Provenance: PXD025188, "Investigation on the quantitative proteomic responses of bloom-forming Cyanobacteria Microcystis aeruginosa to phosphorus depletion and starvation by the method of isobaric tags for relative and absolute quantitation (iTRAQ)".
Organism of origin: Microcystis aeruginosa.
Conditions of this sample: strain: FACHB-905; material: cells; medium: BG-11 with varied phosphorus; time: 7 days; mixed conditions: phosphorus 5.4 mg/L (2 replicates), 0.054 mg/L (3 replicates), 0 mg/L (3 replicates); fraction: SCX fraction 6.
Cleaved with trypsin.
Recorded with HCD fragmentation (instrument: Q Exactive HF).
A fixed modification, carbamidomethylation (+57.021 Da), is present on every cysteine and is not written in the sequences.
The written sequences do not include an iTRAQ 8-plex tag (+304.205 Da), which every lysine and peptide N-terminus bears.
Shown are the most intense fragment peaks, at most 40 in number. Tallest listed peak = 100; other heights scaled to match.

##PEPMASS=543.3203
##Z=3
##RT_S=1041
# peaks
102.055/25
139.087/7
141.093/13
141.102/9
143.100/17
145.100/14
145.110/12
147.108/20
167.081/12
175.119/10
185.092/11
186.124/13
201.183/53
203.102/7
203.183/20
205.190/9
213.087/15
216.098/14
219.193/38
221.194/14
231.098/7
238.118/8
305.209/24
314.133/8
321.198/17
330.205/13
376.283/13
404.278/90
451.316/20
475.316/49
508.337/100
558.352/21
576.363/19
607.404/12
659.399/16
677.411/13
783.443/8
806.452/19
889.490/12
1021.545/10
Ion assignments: 508.34 y2; 404.28 b1; 475.32 b2; 102.06 E immonium; 305.21 intact tag; 558.35 b3-H2O; 451.32 y1; 576.36 b3; 806.45 b5; 659.40 b4-H2O; 213.09 internal TE-H2O; 216.10 internal TN; 376.28 a1; 677.41 b4; 607.40 y3; 889.49 b6-H2O; 185.09 internal TT-H2O; 1021.55 b7; 203.10 internal TT; 231.10 internal TE
Best hit: VATTETNVGK
Estimated probability: 99%
Modifications: only the fixed ones | Elemental formula: C56[13C]14H122N18[15N]2O23 | Calculated monoisotopic mass: 1626.9402 Da | Intensity explained: 61% | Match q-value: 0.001 | Species: Microcystis aeruginosa | Order not fixed by the main ion series: T6-N7